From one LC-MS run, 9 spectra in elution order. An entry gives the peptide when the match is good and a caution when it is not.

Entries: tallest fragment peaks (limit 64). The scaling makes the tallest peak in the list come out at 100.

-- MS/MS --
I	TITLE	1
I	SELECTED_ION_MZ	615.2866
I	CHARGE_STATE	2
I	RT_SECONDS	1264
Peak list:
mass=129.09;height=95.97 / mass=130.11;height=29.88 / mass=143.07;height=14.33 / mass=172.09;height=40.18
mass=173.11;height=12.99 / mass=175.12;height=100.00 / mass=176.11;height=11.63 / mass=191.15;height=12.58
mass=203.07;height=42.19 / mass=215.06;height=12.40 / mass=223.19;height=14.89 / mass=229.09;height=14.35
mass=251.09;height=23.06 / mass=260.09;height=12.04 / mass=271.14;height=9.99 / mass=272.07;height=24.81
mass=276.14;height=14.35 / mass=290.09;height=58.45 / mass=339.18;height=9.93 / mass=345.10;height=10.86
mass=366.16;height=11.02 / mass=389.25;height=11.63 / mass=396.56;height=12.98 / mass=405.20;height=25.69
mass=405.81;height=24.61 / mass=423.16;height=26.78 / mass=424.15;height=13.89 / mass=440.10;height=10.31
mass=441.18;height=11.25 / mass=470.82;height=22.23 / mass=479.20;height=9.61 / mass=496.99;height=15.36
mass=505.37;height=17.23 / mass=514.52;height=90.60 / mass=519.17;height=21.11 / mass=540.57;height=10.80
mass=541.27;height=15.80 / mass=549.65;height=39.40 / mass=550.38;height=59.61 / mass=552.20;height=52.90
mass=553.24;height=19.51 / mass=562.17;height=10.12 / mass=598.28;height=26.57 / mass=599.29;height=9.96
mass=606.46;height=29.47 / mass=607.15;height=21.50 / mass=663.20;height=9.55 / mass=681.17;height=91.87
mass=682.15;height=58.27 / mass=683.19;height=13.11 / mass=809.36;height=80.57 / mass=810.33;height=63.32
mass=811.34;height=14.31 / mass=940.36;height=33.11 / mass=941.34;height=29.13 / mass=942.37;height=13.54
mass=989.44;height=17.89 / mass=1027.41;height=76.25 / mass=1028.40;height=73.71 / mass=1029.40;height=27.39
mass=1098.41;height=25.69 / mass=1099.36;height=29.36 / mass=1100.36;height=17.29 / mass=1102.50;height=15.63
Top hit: MASMKEEFTR
Certainty: firm
Lower-ranked matches: none in contention
Bond coverage: 8 of 9 | Observed mass: 1228.559 Da | Termini: one end was not made by the enzyme
Fragment annotation:
y1 or a2 175.12
b2 203.07
b3-H2O 272.07
y2 276.14
b3 290.09
y3-H2O or y6++ 405.20
y3 423.16
y7++ 470.82
y8++ 514.52
y9++ 549.65
y4 552.20
y4 M+1 553.24
prec-H2O++ 606.46
y5-H2O 663.20
y5 681.17
y6 809.36
y7 940.36
y8 1027.41
y9 1098.41

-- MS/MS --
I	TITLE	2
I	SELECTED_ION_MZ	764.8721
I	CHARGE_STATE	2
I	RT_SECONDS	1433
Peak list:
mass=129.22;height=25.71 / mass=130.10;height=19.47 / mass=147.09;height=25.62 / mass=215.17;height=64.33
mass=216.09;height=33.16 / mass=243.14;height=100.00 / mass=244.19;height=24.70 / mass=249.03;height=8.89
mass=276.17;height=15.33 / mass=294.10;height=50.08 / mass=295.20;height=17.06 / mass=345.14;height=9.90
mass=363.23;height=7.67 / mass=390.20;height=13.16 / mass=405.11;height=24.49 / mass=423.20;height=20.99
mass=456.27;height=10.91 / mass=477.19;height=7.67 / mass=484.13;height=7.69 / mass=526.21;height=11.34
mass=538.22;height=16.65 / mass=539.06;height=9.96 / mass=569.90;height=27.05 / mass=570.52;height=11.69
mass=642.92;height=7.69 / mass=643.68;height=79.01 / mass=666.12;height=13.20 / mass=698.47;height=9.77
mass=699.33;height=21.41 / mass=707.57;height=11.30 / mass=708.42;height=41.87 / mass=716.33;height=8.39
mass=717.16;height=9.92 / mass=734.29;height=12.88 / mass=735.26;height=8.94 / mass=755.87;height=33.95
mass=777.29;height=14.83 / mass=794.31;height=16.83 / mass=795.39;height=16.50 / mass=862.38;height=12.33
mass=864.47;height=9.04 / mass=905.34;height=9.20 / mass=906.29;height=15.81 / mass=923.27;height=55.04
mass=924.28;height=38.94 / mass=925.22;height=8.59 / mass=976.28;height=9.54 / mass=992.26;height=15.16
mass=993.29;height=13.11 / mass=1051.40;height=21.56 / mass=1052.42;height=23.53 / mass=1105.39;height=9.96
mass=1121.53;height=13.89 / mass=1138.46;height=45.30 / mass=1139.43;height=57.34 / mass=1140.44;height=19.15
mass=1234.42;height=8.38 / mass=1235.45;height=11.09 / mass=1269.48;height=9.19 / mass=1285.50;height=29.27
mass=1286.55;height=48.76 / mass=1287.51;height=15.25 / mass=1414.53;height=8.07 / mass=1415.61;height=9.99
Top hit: IEFSKEQQDEFK selected as M+1
Certainty: firm
Lower-ranked matches: none in contention
Bond coverage: 11 of 11 | Observed mass: 1527.730 Da (M+1 peak)
Fragment annotation:
y1 147.09
a2 215.17
b2 243.14
y2-H2O 276.17
y2 294.10
b3 390.20
y3-H2O 405.11
y3 423.20
b4 477.19
y8++ 526.21
y4 538.22
y9++ 569.90
y10++ 643.68
y5 666.12
b6-H2O 716.33
b6 734.29
y6-NH3 777.29
y6 794.31
b7 862.38
y7-H2O 905.34
y7-NH3 906.29
y7 923.27
y7 M+1 924.28
y8 1051.40
b9 1105.39
y9 1138.46
b10 1234.42
y10 1285.50
y11 1414.53

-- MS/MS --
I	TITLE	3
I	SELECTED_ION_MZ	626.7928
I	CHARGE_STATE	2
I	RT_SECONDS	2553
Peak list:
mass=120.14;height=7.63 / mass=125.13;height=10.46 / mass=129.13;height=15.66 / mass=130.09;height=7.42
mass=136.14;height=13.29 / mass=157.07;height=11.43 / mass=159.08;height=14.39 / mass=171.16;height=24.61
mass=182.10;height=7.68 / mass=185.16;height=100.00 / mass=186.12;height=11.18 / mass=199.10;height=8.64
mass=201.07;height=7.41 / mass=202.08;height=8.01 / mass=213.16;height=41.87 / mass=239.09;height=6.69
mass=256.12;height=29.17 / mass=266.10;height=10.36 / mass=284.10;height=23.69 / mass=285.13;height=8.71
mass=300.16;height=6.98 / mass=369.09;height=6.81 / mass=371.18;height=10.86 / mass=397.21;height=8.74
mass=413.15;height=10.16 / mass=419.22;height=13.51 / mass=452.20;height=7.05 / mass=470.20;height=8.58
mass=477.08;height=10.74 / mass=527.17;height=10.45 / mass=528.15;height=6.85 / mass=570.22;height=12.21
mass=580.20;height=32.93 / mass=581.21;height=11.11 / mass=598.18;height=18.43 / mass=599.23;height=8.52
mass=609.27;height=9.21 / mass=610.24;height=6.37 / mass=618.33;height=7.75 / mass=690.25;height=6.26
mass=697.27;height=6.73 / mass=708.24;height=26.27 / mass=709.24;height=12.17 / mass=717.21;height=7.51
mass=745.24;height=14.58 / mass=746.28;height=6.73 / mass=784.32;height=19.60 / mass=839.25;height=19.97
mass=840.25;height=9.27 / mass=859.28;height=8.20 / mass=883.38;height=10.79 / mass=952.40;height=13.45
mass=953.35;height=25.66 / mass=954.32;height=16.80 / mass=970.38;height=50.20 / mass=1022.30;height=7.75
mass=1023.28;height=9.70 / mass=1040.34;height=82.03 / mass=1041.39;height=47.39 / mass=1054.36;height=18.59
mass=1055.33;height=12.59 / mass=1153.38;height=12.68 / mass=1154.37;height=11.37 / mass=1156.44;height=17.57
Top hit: VLSNMGAHFGGY
Certainty: firm
Lower-ranked matches: none in contention
Bond coverage: 8 of 11 | Observed mass: 1251.571 Da | Termini: one end was not made by the enzyme
Fragment annotation:
imm F 120.14
imm Y 136.14
y1 182.10
a2 185.16
b2 213.16
y2 239.09
b3 300.16
b4-NH3 397.21
y9++ 477.08
b5-H2O 527.17
y5 580.20
y5 M+1 581.21
y7-H2O 690.25
y7 708.24
y7 M+1 709.24
y8 839.25
y8 M+1 840.25
y9 953.35
y9 M+1 954.32
y10-H2O 1022.30
y10 1040.34
y10 M+1 1041.39
b11-NH3 1054.36
b11-NH3 M+1 1055.33
y11 1153.38
y11 M+1 1154.37

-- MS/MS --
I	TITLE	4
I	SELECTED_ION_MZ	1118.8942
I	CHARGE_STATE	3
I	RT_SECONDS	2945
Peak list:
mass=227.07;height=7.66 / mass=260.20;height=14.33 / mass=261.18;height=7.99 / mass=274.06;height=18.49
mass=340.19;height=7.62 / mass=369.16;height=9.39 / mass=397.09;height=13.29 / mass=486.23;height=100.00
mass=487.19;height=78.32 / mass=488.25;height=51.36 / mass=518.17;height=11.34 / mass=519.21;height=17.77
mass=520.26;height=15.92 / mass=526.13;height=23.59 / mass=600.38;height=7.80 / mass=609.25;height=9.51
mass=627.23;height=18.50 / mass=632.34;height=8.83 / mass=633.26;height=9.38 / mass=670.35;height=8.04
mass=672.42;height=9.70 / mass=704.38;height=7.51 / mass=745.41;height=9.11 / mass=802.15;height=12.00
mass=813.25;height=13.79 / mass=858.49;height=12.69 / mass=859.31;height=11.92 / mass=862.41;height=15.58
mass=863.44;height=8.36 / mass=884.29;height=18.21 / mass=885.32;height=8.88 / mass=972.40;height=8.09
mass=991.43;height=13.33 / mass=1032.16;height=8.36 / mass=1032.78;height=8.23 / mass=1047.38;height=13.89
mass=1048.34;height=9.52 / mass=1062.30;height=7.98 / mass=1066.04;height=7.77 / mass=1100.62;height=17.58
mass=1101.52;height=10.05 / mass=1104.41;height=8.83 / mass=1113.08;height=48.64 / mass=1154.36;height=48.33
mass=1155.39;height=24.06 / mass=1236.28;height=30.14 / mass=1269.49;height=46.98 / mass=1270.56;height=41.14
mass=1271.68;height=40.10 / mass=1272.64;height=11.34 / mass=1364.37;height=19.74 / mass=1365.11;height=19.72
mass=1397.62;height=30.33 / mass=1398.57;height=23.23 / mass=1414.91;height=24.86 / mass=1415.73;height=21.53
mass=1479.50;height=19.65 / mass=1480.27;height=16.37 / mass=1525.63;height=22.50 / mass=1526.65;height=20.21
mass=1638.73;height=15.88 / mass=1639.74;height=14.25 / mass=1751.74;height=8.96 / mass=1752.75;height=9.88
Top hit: ASTHETWAYGKEQILLQKDYESASLTEVR selected as M+1
Certainty: tentative
Lower-ranked matches: ASTHETWAYGKEQILLQ(deam)KDYESASLTEVR - speculative
Observed mass: 3353.661 Da (M+1 peak)
Fragment annotation, taking the likeliest candidate:
y2 274.06
b4 397.09
b5 526.13
y5-NH3 600.38
b6-H2O 609.25
b6 627.23
y6 704.38
b13++ 745.41
b14++ 802.15
b7 813.25
b15++ 858.49
y8 862.41
y8 M+1 863.44
b8 884.29
b8 M+1 885.32
y9 991.43
y26+++ 1032.16
b9 1047.38
b9 M+1 1048.34
y27+++ 1066.04
b19++ 1100.62
b10 1104.41
y10 or y20++ 1154.36
y11 1269.49
y11 M+1 1270.56
y23++ 1364.37
y12 1397.62
y12 M+1 1398.57
y24++ 1414.91
y25++ 1479.50
y13 1525.63
y13 M+1 1526.65
y14 1638.73
y14 M+1 1639.74
y15 1751.74
y15 M+1 1752.75

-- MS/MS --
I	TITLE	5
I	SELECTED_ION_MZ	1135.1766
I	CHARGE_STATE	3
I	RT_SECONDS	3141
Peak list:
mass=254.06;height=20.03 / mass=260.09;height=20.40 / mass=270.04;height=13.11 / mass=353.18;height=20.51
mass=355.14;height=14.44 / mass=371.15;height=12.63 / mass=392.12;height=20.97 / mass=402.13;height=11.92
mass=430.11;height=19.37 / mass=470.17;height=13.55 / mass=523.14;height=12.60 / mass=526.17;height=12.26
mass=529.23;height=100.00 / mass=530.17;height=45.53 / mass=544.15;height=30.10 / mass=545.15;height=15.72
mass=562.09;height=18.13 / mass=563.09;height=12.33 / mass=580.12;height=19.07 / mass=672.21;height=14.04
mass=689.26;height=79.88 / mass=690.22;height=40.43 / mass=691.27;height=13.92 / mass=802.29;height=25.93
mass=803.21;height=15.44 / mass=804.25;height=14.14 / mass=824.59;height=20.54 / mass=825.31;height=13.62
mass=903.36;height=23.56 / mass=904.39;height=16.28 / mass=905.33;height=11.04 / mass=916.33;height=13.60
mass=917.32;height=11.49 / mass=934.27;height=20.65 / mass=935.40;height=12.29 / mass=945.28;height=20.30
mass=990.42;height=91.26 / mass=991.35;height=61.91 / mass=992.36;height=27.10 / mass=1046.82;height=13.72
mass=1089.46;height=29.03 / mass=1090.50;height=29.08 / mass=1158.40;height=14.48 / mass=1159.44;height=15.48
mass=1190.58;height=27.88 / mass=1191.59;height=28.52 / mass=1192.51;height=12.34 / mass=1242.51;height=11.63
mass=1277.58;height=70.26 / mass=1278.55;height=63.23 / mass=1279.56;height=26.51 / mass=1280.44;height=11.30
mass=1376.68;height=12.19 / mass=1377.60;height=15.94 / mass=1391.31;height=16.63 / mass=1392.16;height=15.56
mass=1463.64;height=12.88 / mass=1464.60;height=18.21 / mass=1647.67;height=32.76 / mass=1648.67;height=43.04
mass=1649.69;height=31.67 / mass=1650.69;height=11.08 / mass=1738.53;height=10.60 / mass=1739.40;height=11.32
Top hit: SSGC(cam)STPSGIDC(cam)GSGRSTPSSVSTVSTIC(cam)PGDLK selected as M+2
Certainty: good
Lower-ranked matches: none in contention
Bond coverage: 15 of 33 | Observed mass: 3402.508 Da (M+2 peak)
Fragment annotation:
y2 260.09
b4 392.12
y5 529.23
y5 M+1 530.17
b6-H2O 562.09
b6 580.12
y6-NH3 672.21
y6 689.26
y6 M+1 690.22
y7 802.29
y16++ 824.59
y8 903.36
y8 M+1 904.39
b10-H2O 916.33
b10 934.27
b10 M+1 935.40
y9 990.42
y9 M+1 991.35
y10 1089.46
y11 1190.58
y12 1277.58
y12 M+1 1278.55
y13 1376.68
y14 1463.64
y16 1647.67
y33-H2O++ 1648.67

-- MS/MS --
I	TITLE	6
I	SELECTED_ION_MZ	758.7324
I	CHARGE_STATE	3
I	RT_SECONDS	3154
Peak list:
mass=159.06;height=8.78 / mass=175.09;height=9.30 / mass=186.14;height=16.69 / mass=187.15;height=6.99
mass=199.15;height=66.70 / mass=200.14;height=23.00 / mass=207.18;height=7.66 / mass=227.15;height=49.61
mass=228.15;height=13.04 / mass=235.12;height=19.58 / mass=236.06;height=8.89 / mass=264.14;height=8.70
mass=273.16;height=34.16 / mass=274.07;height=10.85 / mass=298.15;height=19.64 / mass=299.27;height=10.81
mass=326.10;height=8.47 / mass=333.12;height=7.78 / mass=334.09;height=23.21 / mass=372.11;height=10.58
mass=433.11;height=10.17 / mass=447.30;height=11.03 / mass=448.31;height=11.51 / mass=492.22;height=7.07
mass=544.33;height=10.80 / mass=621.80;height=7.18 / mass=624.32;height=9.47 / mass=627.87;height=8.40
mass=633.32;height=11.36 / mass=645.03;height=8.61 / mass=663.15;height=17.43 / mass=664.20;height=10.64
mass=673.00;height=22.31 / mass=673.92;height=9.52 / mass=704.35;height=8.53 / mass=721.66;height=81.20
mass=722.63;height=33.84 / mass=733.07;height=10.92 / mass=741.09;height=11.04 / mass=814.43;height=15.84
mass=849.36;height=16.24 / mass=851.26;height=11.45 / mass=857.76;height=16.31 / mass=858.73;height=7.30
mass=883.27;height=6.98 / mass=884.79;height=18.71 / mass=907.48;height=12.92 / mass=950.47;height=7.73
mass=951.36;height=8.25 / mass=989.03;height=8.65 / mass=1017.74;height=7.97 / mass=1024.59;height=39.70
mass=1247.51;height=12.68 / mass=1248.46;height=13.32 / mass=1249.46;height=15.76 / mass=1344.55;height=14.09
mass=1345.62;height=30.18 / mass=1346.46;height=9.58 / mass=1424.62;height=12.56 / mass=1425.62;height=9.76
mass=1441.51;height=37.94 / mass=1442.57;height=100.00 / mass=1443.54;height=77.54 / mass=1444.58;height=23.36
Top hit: unidentified
Observed mass: 2273.175 Da

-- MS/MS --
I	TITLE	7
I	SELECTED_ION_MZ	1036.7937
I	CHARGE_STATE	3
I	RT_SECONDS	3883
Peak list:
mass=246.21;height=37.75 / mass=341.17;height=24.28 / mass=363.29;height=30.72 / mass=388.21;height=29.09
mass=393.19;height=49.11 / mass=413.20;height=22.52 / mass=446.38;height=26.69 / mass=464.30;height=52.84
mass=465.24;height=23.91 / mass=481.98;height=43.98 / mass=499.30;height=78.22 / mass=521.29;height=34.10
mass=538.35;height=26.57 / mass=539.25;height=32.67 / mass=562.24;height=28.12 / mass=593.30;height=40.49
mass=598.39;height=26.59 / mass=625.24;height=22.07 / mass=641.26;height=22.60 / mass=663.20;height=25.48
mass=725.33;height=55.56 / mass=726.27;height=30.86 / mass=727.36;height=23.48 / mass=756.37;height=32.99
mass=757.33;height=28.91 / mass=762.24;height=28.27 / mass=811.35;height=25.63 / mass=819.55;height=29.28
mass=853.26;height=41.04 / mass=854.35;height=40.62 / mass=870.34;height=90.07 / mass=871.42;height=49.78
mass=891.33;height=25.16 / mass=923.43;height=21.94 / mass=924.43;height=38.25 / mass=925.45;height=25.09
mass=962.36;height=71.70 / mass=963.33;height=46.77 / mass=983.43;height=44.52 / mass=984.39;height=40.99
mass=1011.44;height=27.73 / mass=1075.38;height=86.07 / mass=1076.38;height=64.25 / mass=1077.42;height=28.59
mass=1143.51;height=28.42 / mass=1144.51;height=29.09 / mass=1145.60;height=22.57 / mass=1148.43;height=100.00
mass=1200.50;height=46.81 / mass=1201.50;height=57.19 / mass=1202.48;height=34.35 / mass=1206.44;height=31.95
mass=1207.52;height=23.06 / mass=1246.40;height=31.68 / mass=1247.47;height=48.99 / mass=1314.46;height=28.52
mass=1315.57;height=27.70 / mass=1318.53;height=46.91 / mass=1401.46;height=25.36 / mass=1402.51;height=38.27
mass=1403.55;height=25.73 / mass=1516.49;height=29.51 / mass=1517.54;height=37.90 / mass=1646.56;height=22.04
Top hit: M(ox)KEEEVEALMAGQEDSN(deam)GC(cam)INYEAFVK
Certainty: tentative
Lower-ranked matches: M(ox)KEEEVEALMAGQEDSNGC(cam)INYEAFVK selected as M+1 - speculative; M(ox)KEEEVEALMAGQEDSNGC(cam)IN(deam)YEAFVK - speculative
Observed mass: 3107.359 Da
Fragment annotation, taking the likeliest candidate:
y2 246.21
y3 393.19
b7++ 446.38
y4 464.30
b8++ 481.98
b9++ 538.35
y5 593.30
b5 663.20
y6 756.37
b6 762.24
y7 870.34
y7 M+1 871.42
b7 891.33
b8 962.36
b8 M+1 963.33
y8 983.43
b9 1075.38
b9 M+1 1076.38
y9 1143.51
y10 1200.50
b10 1206.44
b10 M+1 1207.52
b23-NH3++ or b23-H2O++ 1314.46
y11 1315.57
y12 1402.51
y12 M+1 1403.55
y13 1517.54
y14 1646.56

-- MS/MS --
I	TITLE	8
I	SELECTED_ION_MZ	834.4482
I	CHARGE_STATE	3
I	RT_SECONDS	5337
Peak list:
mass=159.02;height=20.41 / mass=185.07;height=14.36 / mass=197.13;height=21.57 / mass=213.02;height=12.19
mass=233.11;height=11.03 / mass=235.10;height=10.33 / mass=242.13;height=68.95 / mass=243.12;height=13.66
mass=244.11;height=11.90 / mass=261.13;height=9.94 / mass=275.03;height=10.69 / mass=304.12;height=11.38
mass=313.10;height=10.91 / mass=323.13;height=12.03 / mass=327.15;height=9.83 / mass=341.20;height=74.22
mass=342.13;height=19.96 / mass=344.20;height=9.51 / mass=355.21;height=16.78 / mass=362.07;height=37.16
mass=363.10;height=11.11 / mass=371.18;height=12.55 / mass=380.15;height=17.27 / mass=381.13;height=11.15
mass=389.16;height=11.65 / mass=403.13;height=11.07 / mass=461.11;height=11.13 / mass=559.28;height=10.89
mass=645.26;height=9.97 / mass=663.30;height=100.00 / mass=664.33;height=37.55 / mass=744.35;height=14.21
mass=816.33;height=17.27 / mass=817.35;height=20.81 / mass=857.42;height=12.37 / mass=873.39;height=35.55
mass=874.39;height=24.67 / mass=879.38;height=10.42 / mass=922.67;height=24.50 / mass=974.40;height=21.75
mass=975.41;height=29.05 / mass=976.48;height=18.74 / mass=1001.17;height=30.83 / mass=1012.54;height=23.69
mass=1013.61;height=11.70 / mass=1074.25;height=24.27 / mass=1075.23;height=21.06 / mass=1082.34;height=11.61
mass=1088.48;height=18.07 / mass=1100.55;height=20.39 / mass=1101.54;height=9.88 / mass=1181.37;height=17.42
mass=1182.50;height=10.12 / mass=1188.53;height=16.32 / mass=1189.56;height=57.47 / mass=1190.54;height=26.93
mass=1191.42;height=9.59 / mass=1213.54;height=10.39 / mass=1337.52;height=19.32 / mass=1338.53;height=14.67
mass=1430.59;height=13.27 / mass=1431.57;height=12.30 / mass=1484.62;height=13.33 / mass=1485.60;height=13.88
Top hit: AAVLFGVVNTVACLDHLDPPQPPK
Certainty: good
Lower-ranked matches: none in contention
Bond coverage: 10 of 23 | Observed mass: 2500.323 Da
Fragment annotation:
y4++ 235.10
b3 242.13
y3 341.20
b4 355.21
b6 559.28
y6-H2O 645.26
y6 663.30
y6 M+1 664.33
y15++ 816.33
y16++ 873.39
y17++ 922.67
y20++ 1074.25
y13 1430.59
y13 M+1 1431.57

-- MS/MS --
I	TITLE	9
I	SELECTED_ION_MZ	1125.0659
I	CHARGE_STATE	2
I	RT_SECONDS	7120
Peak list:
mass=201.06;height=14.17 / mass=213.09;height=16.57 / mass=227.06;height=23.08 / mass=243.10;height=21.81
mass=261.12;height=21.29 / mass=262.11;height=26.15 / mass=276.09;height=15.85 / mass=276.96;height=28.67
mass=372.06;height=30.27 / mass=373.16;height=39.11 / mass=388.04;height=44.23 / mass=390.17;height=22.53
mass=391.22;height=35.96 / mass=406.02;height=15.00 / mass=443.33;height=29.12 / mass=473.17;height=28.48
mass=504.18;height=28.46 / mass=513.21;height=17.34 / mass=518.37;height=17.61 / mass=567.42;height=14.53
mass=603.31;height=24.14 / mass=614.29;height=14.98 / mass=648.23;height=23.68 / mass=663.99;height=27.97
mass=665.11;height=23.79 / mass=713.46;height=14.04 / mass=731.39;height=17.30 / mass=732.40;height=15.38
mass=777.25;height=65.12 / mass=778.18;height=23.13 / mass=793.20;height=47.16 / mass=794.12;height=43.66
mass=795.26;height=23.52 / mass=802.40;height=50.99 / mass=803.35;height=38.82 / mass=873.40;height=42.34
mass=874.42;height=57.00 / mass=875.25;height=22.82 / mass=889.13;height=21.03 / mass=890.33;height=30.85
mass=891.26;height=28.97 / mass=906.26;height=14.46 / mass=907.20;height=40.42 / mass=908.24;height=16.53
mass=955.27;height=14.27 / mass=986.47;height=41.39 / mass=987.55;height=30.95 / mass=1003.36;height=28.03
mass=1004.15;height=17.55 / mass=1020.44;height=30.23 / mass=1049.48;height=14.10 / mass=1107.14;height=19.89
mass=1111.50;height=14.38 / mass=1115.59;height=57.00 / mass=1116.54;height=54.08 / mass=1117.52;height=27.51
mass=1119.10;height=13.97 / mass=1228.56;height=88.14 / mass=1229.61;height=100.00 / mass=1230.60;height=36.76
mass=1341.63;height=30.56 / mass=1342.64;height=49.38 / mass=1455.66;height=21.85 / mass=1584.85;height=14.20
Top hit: QFEMEELILELAAQ(deam)VLEDK
Certainty: tentative
Lower-ranked matches: Q(deam)FEMEELILELAAQVLEDK - speculative
Observed mass: 2248.117 Da
Fragment annotation, taking the likeliest candidate:
y2 262.11
b2 276.09
y3-H2O 373.16
b3-NH3 388.04
y3 391.22
y4 504.18
y5 603.31
b5-NH3 648.23
b6-NH3 777.25
b6-NH3 M+1 778.18
y14++ 793.20
y8 874.42
y8 M+1 875.25
b7-NH3 890.33
b8-NH3 1003.36
b8 1020.44
y11 1229.61
y11 M+1 1230.60
y12 1342.64
y13 1455.66
y14 1584.85

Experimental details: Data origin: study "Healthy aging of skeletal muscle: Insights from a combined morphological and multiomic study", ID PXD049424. Organism(s): Homo sapiens. Conditions of this sample: material: skeletal muscle biopsy; clinical group: healthy (no neuromuscular disorder); extract: whole tissue protein lysate, tryptic digest. The sample was digested using trypsin. Spectra were acquired by HCD fragmentation; the instrument was Orbitrap Fusion Lumos. Fragment m/z values are accurate only to about 0.5.